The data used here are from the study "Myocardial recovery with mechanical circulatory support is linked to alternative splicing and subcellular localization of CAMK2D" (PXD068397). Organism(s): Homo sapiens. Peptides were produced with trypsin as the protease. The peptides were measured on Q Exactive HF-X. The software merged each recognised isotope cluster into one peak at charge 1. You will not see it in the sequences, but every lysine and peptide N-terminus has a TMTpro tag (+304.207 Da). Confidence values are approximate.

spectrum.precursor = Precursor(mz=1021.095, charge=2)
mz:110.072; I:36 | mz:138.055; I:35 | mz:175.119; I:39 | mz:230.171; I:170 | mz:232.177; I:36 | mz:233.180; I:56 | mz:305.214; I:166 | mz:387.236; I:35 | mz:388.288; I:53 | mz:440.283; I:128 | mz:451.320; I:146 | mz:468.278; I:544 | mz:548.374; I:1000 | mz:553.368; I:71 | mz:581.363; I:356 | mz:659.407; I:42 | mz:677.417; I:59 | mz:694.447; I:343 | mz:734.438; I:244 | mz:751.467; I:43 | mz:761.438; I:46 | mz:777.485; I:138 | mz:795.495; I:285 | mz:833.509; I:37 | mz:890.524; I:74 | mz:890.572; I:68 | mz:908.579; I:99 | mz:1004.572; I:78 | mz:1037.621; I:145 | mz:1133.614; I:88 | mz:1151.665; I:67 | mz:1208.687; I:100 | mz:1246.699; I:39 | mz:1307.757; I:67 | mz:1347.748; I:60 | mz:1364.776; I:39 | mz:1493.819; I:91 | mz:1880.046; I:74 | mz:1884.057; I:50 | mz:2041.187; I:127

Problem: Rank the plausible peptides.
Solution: YILTIENGVGEPK
Confidence: 0.99

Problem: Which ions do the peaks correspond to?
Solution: cleaved tag at 305.214; a1 at 440.283; y1 at 451.320; b1 at 468.278; y2 at 548.374; a2 at 553.368; b2 at 581.363; y3-H2O at 659.407; y3 at 677.417; b3 at 694.447; y4 at 734.438; b4-H2O at 777.485; b4 at 795.495; y5 at 833.509; y6 at 890.524; b5-H2O at 890.572; b5 at 908.579; y7 at 1004.572; b6 at 1037.621; y8 at 1133.614; b7 at 1151.665; b8 at 1208.687; y9 at 1246.699; b9 at 1307.757; y10 at 1347.748; b10 at 1364.776; b11 at 1493.819; prec at 2041.187